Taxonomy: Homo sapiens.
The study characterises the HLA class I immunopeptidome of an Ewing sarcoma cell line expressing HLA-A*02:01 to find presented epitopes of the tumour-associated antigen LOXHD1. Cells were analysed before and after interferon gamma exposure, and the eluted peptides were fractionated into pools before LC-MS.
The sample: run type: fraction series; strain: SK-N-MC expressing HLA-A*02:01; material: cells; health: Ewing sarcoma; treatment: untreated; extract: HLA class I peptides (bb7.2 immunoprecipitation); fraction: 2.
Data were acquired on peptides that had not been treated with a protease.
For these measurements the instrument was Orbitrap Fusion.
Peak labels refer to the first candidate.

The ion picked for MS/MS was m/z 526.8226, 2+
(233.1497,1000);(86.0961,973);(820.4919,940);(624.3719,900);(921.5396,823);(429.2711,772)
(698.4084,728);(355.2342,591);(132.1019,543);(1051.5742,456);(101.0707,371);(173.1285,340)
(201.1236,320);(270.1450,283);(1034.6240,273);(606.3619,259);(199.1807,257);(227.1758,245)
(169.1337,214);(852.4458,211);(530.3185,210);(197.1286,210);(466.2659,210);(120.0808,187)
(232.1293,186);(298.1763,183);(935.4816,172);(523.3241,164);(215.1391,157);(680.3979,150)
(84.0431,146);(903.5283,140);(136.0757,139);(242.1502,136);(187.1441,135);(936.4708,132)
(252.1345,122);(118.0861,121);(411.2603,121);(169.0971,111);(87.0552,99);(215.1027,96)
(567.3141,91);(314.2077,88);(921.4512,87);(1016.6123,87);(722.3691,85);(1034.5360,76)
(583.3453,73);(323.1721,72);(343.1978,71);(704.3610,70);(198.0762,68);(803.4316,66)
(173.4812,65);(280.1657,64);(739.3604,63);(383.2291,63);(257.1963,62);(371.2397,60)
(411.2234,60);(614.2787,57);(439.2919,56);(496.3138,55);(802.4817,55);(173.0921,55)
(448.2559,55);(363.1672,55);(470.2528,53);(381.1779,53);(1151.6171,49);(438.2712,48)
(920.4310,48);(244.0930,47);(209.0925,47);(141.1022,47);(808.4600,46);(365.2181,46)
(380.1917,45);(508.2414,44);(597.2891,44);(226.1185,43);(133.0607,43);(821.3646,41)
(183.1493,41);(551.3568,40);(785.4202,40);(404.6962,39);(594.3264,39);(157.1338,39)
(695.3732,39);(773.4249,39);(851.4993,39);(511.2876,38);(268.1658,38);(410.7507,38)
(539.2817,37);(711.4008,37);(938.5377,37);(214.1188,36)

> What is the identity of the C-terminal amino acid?
L/I = leucine or isoleucine.

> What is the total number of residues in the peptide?
The peptide has 10 residues.

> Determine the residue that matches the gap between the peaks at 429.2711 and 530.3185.
Observed 101.0474, residue mass 101.0477, matched to threonine (T).

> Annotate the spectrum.
- y2, 233.1497
- immonium L/I, 86.0961
- b8, 820.4919
- b6, 624.3719
- b9, 921.5396
- y4, 429.2711
- y7, 698.4084
- b3, 355.2342
- y1, 132.1019
- immonium Q, 101.0707
- int. VT-CO, 173.1285
- int. VT, 201.1236
- int. PAT, 270.1450
- b6-H2O, 606.3619
- a2, 199.1807
- b2, 227.1758
- int. PV-CO, 169.1337
- y5, 530.3185
- int. PV, 197.1286
- int. PATPV, 466.2659
- int. TPV, 298.1763
- b5, 523.3241
- y2-H2O, 215.1391
- y7-H2O, 680.3979
- immonium Q-NH3, 84.0431
- b9-H2O, 903.5283
- int. LQ, 242.1502
- int. PAT-H2O, 252.1345
- y4-H2O, 411.2603
- int. PA, 169.0971
- int. PATPVT, 567.3141
- y3-H2O, 314.2077
- y6-H2O, 583.3453
- int. TPV-H2O, 280.1657
- b8-H2O, 802.4817
- int. AT, 173.0921
- int. PA-CO, 141.1022
- y8-H2O, 808.4600
- int. QP, 226.1185

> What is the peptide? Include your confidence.
- ILQPATPVTL (prob. 99%)

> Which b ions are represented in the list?
b2, b3, b5, b6, b8 and b9.

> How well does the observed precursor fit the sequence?
The theoretical value, m/z 526.8211, yields a relative error of +2.8 ppm.

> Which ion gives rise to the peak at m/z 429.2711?
It is y4 at m/z 429.2711: the last 4 residues (PVTL), charge 1+.

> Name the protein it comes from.
Forkhead box protein K1 (FOXK1, P85037), residues 603 to 612.